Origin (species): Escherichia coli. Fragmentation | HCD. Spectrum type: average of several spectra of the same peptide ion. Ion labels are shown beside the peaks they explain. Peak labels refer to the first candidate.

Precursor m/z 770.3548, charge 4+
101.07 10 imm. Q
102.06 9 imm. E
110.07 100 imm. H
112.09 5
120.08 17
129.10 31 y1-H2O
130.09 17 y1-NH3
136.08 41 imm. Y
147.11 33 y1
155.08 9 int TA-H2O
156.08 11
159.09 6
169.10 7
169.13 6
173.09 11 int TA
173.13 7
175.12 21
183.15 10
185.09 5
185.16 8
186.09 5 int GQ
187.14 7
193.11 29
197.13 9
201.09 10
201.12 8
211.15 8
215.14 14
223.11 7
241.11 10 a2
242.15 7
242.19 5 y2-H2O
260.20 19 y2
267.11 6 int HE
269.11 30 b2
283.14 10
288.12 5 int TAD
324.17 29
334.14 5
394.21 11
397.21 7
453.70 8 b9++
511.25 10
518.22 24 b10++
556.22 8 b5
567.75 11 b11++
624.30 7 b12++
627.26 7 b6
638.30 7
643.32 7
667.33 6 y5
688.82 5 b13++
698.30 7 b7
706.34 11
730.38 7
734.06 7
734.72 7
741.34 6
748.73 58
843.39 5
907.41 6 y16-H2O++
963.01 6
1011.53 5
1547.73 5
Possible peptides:
  HMTADAAAHEVIEGQASALEELDDEYLK plus a sodium ion in place of a proton (+21.982 Da), site not determined (confidence 90%)
Source protein: Phosphoenolpyruvate-protein phosphotransferase (ptsI, P08839)
Protein's organism: Escherichia coli